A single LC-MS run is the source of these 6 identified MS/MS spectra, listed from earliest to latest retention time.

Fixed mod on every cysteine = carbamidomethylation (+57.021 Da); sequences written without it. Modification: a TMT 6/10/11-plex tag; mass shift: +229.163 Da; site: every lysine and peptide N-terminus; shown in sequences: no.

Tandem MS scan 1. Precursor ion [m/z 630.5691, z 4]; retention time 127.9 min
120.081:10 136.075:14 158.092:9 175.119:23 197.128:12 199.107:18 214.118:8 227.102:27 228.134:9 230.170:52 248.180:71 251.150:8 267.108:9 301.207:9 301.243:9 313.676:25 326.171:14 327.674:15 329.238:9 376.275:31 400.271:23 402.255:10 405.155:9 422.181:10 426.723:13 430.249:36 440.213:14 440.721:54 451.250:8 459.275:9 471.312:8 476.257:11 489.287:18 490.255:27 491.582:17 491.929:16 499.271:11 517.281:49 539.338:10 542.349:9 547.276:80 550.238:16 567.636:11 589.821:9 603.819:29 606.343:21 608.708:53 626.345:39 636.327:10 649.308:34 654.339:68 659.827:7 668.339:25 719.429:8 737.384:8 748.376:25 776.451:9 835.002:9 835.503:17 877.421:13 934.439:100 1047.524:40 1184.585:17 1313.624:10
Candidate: AESHPEVNIEHLGQ(+0.98)VVQCSR
P(correct): 99%
Alternative assignments: nothing close
Ion assignments:
120.081 10 ?
136.075 14 ?
158.092 9 y1-NH3
175.119 23 y1
197.128 12 ?
199.107 18 internal-PE-CO
214.118 8 internal-VN
227.102 27 internal-PE
228.134 9 internal-NI
230.170 52 whole tag
248.180 71 ?
251.150 8 internal-HL
267.108 9 y4-NH3++
301.207 9 b1
301.243 9 ?
313.676 25 ?
326.171 14 internal-PEV
327.674 15 b4++
329.238 9 ?
376.275 31 ?
400.271 23 ?
402.255 10 a2
405.155 9 y3-NH3
422.181 10 y3
426.723 13 ?
430.249 36 b2
440.213 14 internal-PEVN
440.721 54 b6++
451.250 8 ?
459.275 9 ?
471.312 8 ?
476.257 11 ?
489.287 18 a3
490.255 27 b7++
491.582 17 b11+++
491.929 16 ?
499.271 11 b3-H2O
517.281 49 b3
539.338 10 ?
542.349 9 ?
547.276 80 b8++
550.238 16 y4
567.636 11 ?
589.821 9 ?
603.819 29 b9++
606.343 21 ?
608.708 53 ?
626.345 39 a4
636.327 10 b4-H2O
649.308 34 y5
654.339 68 b4
659.827 7 b10-NH3++
668.339 25 b10++
719.429 8 ?
737.384 8 ?
748.376 25 y6
776.451 9 ?
835.002 9 ?
835.503 17 ?
877.421 13 y7
934.439 100 y8
1047.524 40 y9
1184.585 17 y10
1313.624 10 y11

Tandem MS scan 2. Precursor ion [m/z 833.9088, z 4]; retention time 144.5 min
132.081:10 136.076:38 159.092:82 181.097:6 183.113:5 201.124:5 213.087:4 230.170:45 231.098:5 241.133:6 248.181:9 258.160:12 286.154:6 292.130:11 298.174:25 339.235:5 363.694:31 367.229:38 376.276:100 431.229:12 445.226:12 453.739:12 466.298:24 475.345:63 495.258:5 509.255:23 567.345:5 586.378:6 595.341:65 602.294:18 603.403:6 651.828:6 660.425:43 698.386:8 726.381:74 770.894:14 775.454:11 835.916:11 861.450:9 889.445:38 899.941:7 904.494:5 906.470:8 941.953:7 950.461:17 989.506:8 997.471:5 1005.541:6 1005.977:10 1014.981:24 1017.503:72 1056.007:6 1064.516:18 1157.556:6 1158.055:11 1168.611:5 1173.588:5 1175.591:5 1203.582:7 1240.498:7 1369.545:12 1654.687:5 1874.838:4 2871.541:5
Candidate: HVEMYQWVETEESREYTEDGQVK isolated at M+2
P(correct): 99%
Alternative assignments: nothing close
Ion assignments:
132.081 10 ?
136.076 38 imm(Y)
159.092 82 imm(W)
181.097 6 ?
183.113 5 ?
201.124 5 ?
213.087 4 internal-ET-H2O
230.170 45 whole tag
231.098 5 internal-ET
241.133 6 ?
248.181 9 ?
258.160 12 internal-WV-CO
286.154 6 internal-WV
292.130 11 internal-YQ
298.174 25 b3++
339.235 5 a1
363.694 31 b4++
367.229 38 b1
376.276 100 y1
431.229 12 ?
445.226 12 b5++
453.739 12 ?
466.298 24 b2
475.345 63 y2
495.258 5 ?
509.255 23 b6++
567.345 5 a3
586.378 6 y3-NH3
595.341 65 b3
602.294 18 b7++
603.403 6 y3
651.828 6 b8++
660.425 43 y4
698.386 8 a4
726.381 74 b4
770.894 14 y11++
775.454 11 y5
835.916 11 ?
861.450 9 a5
889.445 38 b5
899.941 7 y13++
904.494 5 y6
906.470 8 ?
941.953 7 y14-NH3++
950.461 17 y14++
989.506 8 a6
997.471 5 ?
1005.541 6 y7
1005.977 10 y15-H2O++
1014.981 24 y15++
1017.503 72 b6
1056.007 6 y16-NH3++
1064.516 18 y16++
1157.556 6 y17++
1158.055 11 y17++ iso1
1168.611 5 y8
1173.588 5 ?
1175.591 5 a7
1203.582 7 b7
1240.498 7 ?
1369.545 12 ?
1654.687 5 ?
1874.838 4 ?
2871.541 5 ?

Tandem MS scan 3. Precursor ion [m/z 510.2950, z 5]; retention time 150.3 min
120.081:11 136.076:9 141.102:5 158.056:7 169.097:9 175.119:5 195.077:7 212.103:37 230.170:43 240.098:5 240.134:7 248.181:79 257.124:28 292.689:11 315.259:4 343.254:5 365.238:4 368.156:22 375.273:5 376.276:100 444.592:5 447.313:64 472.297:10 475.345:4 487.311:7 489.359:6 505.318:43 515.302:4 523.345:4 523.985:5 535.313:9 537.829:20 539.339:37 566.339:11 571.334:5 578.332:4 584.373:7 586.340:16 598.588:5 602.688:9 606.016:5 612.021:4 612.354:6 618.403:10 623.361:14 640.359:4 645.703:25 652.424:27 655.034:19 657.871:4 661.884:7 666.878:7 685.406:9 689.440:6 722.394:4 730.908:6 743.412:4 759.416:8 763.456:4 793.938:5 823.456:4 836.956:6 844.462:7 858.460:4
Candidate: RLLLFSDGNSQGATPAAIEK isolated at M+1
P(correct): 99%
Alternative assignments: nothing close
Ion assignments:
120.081 11 imm(F)
136.076 9 ?
141.102 5 ?
158.056 7 ?
169.097 9 ?
175.119 5 ?
195.077 7 ?
212.103 37 ?
230.170 43 whole tag
240.098 5 ?
240.134 7 internal-PAA
248.181 79 ?
257.124 28 internal-QGA
292.689 11 ?
315.259 4 ?
343.254 5 ?
365.238 4 ?
368.156 22 ?
375.273 5 ?
376.276 100 y1
444.592 5 ?
447.313 64 ?
472.297 10 ?
475.345 4 ?
487.311 7 y2-H2O
489.359 6 ?
505.318 43 y2
515.302 4 ?
523.345 4 ?
523.985 5 ?
535.313 9 y9-NH3++
537.829 20 b7++
539.339 37 ?
566.339 11 b8++
571.334 5 ?
578.332 4 ?
584.373 7 ?
586.340 16 ?
598.588 5 ?
602.688 9 ?
606.016 5 ?
612.021 4 ?
612.354 6 ?
618.403 10 y3
623.361 14 b9++
640.359 4 ?
645.703 25 ?
652.424 27 ?
655.034 19 ?
657.871 4 b10-H2O++
661.884 7 ?
666.878 7 b10++
685.406 9 ?
689.440 6 y4
722.394 4 b11-NH3++
730.908 6 b11++
743.412 4 ?
759.416 8 b12++
763.456 4 ?
793.938 5 ?
823.456 4 ?
836.956 6 ?
844.462 7 ?
858.460 4 ?

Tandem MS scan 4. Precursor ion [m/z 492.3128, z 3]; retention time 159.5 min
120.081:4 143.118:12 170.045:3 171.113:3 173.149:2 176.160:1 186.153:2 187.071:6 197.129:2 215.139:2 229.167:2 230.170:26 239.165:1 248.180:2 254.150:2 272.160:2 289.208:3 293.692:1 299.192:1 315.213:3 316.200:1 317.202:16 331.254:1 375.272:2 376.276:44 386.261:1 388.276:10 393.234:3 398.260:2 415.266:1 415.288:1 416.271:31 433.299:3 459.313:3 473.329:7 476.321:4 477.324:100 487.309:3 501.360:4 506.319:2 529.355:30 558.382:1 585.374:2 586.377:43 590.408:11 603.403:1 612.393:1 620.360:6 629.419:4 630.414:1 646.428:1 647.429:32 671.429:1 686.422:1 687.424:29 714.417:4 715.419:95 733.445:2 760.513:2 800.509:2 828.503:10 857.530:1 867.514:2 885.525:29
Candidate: SVLGQ(+0.98)LGITK
P(correct): 99%
Alternative assignments: nothing close
Ion assignments:
120.081 4 ?
143.118 12 internal-LG-CO
170.045 3 ?
171.113 3 internal-LG
173.149 2 ?
176.160 1 ?
186.153 2 ?
187.071 6 internal-GQ(+0.98)
197.129 2 internal-IT-H2O
215.139 2 internal-IT
229.167 2 ?
230.170 26 whole tag
239.165 1 y2++
248.180 2 ?
254.150 2 internal-GIT-H2O
272.160 2 internal-GIT
289.208 3 a1
293.692 1 ?
299.192 1 ?
315.213 3 y4-H2O++
316.200 1 y7+++
317.202 16 b1
331.254 1 ?
375.272 2 ?
376.276 44 y1
386.261 1 ?
388.276 10 a2
393.234 3 ?
398.260 2 b2-H2O
415.266 1 ?
415.288 1 ?
416.271 31 b2
433.299 3 ?
459.313 3 y2-H2O
473.329 7 ?
476.321 4 ?
477.324 100 y2
487.309 3 ?
501.360 4 a3
506.319 2 ?
529.355 30 b3
558.382 1 a4
585.374 2 ?
586.377 43 b4
590.408 11 y3
603.403 1 ?
612.393 1 ?
620.360 6 ?
629.419 4 y4-H2O
630.414 1 ?
646.428 1 ?
647.429 32 y4
671.429 1 ?
686.422 1 ?
687.424 29 a5
714.417 4 ?
715.419 95 b5
733.445 2 ?
760.513 2 y5
800.509 2 a6
828.503 10 b6
857.530 1 a7
867.514 2 b7-H2O
885.525 29 b7

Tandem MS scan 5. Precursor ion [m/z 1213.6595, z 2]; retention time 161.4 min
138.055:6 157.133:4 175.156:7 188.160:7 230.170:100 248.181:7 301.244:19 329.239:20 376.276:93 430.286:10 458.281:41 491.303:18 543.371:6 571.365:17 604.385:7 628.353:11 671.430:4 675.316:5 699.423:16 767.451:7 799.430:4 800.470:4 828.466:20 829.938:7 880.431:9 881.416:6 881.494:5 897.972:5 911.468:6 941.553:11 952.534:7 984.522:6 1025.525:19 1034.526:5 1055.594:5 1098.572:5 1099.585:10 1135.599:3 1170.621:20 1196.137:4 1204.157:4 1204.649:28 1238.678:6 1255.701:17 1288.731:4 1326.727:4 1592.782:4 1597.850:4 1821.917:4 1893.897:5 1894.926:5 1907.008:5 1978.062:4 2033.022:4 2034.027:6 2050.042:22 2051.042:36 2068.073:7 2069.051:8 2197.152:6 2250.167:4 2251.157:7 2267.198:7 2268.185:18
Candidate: VELQELNDRFANYIDK isolated at M+1
P(correct): 99%
Alternative assignments: nothing close
Ion assignments:
138.055 6 ?
157.133 4 ?
175.156 7 ?
188.160 7 ?
230.170 100 whole tag
248.181 7 ?
301.244 19 a1
329.239 20 b1
376.276 93 y1
430.286 10 a2
458.281 41 b2
491.303 18 y2
543.371 6 a3
571.365 17 b3
604.385 7 y3
628.353 11 y8++
671.430 4 a4
675.316 5 ?
699.423 16 b4
767.451 7 y4
799.430 4 y11++
800.470 4 a5
828.466 20 b5
829.938 7 b12++
880.431 9 ?
881.416 6 ?
881.494 5 y5
897.972 5 ?
911.468 6 b13++
941.553 11 b6
952.534 7 y6
984.522 6 y14++
1025.525 19 b15++
1034.526 5 ?
1055.594 5 b7
1098.572 5 ?
1099.585 10 ?
1135.599 3 ?
1170.621 20 b8
1196.137 4 ?
1204.157 4 parent-H2O++
1204.649 28 parent-NH3++
1238.678 6 y8-NH3
1255.701 17 y8
1288.731 4 ?
1326.727 4 b9
1592.782 4 ?
1597.850 4 y11
1821.917 4 b13
1893.897 5 ?
1894.926 5 ?
1907.008 5 ?
1978.062 4 ?
2033.022 4 b15-NH3
2034.027 6 b15-NH3 iso1
2050.042 22 b15
2051.042 36 b15 iso1
2068.073 7 ?
2069.051 8 ?
2197.152 6 ?
2250.167 4 ?
2251.157 7 ?
2267.198 7 ?
2268.185 18 ?

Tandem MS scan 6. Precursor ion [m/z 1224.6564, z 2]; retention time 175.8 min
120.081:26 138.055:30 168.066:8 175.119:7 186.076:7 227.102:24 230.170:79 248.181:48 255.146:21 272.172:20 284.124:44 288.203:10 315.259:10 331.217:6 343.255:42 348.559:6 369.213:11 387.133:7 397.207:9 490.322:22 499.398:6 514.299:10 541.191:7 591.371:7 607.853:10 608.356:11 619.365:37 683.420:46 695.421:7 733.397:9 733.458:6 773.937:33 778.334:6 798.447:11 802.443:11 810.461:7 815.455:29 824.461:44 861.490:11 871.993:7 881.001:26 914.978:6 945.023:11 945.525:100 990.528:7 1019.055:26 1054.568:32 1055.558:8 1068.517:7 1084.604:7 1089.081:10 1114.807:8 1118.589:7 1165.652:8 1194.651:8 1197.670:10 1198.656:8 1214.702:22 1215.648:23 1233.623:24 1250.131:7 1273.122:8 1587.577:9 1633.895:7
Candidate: LFELEEQDLFRDIQGLPR isolated at M+1
P(correct): 99%
Alternative assignments: nothing close
Ion assignments:
120.081 26 imm(F)
138.055 30 ?
168.066 8 ?
175.119 7 y1
186.076 7 ?
227.102 24 ?
230.170 79 whole tag
248.181 48 ?
255.146 21 y2-NH3
272.172 20 y2
284.124 44 ?
288.203 10 ?
315.259 10 a1
331.217 6 ?
343.255 42 b1
348.559 6 ?
369.213 11 ?
387.133 7 ?
397.207 9 ?
490.322 22 b2
499.398 6 ?
514.299 10 ?
541.191 7 ?
591.371 7 a3
607.853 10 y10++
608.356 11 y10++ iso1
619.365 37 b3
683.420 46 y6
695.421 7 ?
733.397 9 ?
733.458 6 ?
773.937 33 ?
778.334 6 ?
798.447 11 y7
802.443 11 ?
810.461 7 ?
815.455 29 ?
824.461 44 ?
861.490 11 b5
871.993 7 ?
881.001 26 ?
914.978 6 y15++
945.023 11 ?
945.525 100 ?
990.528 7 b6
1019.055 26 ?
1054.568 32 ?
1055.558 8 ?
1068.517 7 ?
1084.604 7 ?
1089.081 10 ?
1114.807 8 ?
1118.589 7 b7
1165.652 8 ?
1194.651 8 ?
1197.670 10 y10-NH3
1198.656 8 ?
1214.702 22 y10
1215.648 23 parent-NH3++
1233.623 24 b8
1250.131 7 ?
1273.122 8 ?
1587.577 9 ?
1633.895 7 ?

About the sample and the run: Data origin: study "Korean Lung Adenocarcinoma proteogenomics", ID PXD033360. Sample: Homo sapiens. Recorded for this sample: material: lung tissue; clinical group: never-smoker lung adenocarcinoma without EGFR or ALK alteration; extract: tryptic peptides, high-pH reversed-phase fraction, global proteome; fraction: 19. Proteolysis was carried out with trypsin. Mass spectrometer: Q Exactive. Fragmentation method: HCD.